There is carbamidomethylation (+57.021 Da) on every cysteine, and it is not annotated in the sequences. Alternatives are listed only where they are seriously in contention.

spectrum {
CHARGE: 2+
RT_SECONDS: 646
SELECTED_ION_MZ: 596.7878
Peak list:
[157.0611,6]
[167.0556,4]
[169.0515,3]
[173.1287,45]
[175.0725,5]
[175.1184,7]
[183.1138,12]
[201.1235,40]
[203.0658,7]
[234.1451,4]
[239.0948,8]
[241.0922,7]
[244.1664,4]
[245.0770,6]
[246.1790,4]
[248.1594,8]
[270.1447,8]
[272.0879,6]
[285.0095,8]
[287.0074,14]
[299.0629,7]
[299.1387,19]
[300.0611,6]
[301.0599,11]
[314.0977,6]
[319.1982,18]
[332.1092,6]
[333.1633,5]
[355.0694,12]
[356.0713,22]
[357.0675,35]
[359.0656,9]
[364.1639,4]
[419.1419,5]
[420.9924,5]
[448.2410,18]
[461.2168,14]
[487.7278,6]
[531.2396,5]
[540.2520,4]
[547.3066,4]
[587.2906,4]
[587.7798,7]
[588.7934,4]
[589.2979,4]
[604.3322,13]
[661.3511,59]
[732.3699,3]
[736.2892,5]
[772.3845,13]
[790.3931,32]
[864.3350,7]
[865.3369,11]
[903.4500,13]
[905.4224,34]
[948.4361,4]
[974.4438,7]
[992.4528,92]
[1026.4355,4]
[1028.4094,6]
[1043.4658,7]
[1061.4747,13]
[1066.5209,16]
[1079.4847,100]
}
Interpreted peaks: int. SS-18 (157.0611); a2 (173.1287); int. SS (175.0725); b2-18 (183.1138); b2 (201.1235); int. SD (203.0658); int. DE (245.0770); y2 (248.1594); b3-18 (270.1447); int. SDE-18 (314.0977); y3 (319.1982); int. SDE (332.1092); int. SSDE (419.1419); y4 (448.2410); y10-18^2 (487.7278); y11-18^2 (531.2396); y11^2 (540.2520); y5 (547.3066); precursor-18^2 (587.7798); y6 (604.3322); y7 (661.3511); y8-18 (772.3845); y8 (790.3931); y9 (905.4224); y10-18 (974.4438); y10 (992.4528); y11-18 (1061.4747); y11 (1079.4847)
Suggested sequence: ISSDEGGVEATK (almost certain, 99%)
Monoisotopic mass: 1191.5619 Da; Mass error: -0.7 ppm; Intensity explained: 65%; Cleavages seen: 10 of 11; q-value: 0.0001; Measured neutral mass: 1191.561 Da

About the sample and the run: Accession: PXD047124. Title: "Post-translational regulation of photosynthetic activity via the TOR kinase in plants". The sample under study is from Nicotiana benthamiana. The study asks how TOR kinase regulates the chloroplast ppGpp synthase RSH3. Proteomic runs in Nicotiana benthamiana leaves test proximity labelling of proteins by TurboID-LST8 against a TurboID-YFP control (with or without co-expressed RSH3-GFP, 30 min or 2 h biotin). They also map phosphosites on immunoprecipitated RSH3 N-terminal region-GFP after TOR inhibition with AZD-8055 or a mock control. The sample: material: leaf; treatment: biotin labelling; extract: streptavidin enrichment of biotinylated proteins. The protein sample was treated with trypsin for digestion. Precursors were fragmented using HCD; instrument: Q Exactive.